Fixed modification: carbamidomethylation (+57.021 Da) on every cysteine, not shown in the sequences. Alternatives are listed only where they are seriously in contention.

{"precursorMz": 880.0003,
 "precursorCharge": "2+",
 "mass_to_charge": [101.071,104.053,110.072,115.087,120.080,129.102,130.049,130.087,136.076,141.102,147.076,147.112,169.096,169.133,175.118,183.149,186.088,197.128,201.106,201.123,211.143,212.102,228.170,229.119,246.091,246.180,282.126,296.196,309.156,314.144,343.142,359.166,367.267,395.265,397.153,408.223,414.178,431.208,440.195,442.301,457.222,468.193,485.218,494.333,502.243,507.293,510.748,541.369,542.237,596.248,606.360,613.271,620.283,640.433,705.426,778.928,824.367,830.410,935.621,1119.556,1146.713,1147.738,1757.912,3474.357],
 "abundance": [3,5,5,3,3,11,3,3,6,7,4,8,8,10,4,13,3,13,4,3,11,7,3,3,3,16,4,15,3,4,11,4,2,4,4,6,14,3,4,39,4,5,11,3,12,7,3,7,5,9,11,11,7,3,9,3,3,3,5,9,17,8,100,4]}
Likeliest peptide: APMNAQPNPVVVVPVVK, very high
Theoretical neutral mass: 1757.9862 Da; Precursor mass error: -0.1 ppm; Intensity explained: 52%; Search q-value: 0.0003; Observed mass: 1757.986 Da; Stretches of unproven order: A1-P2, M3-N4, P7-N8, P9-V11, P14-V15
Peaks accounted for:
* 101.07 = Q immonium
* 104.05 = M immonium
* 129.10 = y(1)-18
* 130.09 = y(1)-17
* 141.10 = a(2)
* 147.11 = y(1)
* 169.10 = b(2)
* 228.17 = y(2)-18
* 246.18 = y(2)
* 282.13 = b(3)-18
* 296.20 = PVV internal
* 309.16 = PNP internal
* 314.14 = NAQ internal
* 343.14 = PMN internal
* 395.27 = PVVV internal
* 397.15 = b(4)-17
* 408.22 = PNPV internal
* 414.18 = b(4)
* 442.30 = y(4)
* 457.22 = a(5)
* 468.19 = b(5)-17
* 485.22 = b(5)
* 494.33 = PVVVV internal
* 507.29 = PNPVV internal
* 541.37 = y(5)
* 542.24 = PMNAQ internal
* 596.25 = b(6)-17
* 606.36 = PNPVVV internal
* 613.27 = b(6)
* 640.43 = y(6)
* 824.37 = b(8)
* 935.62 = y(9)
* 1119.56 = b(11)
* 1146.71 = y(11)

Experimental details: Enzyme: trypsin. The mass spectrometer used for acquisition was Q Exactive. Note that fragments of known charge are reported as if singly charged.